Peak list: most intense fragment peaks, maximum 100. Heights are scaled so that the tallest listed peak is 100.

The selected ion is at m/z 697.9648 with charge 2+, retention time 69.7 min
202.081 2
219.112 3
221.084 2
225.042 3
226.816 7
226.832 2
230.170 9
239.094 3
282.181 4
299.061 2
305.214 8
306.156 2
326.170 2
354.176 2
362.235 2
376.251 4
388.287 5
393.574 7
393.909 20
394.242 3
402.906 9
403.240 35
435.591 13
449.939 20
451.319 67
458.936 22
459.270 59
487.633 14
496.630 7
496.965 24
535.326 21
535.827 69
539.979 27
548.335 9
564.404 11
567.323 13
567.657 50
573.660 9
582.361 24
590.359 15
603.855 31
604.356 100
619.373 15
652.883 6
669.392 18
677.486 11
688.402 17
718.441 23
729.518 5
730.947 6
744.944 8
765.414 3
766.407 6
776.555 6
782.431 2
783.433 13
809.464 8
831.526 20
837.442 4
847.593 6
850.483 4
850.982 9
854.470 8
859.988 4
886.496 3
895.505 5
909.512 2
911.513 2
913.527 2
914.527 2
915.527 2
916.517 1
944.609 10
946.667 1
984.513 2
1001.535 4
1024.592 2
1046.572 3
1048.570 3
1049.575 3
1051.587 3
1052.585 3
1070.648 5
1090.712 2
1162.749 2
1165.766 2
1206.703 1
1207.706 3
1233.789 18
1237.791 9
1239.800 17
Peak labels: {"whole tag": 305.214, "b1": 362.235, "y1": 451.319, "b3": 548.335, "y2": 564.404, "b4": 619.373, "y3": 677.486, "b5": 718.441, "y4": 776.555, "b6": 831.526, "y5": 847.593, "b7": 944.609, "y6": 946.667}
Top hit: [TMTpro]-GSVAVLIK[TMTpro], 99%
Modifications: a TMTpro tag on the N-terminus and a TMTpro tag on K8 | Monoisotopic mass: 1393.9154 Da | Precursor error: -0.2 ppm | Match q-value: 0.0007 | Neutral mass: 1393.915 Da
Likely interfering peptide: [TMTpro]-AFK[TMTpro]DHPAIETAFANSMK[TMTpro] (4+, m/z 698.39): y2 582.361, y3 669.392, y4 783.433, y5 854.470, y6 1001.535, b4 1070.648, b5 1207.706

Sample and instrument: The sample was digested using trypsin. Measurements were performed with Orbitrap Fusion Lumos as the instrument.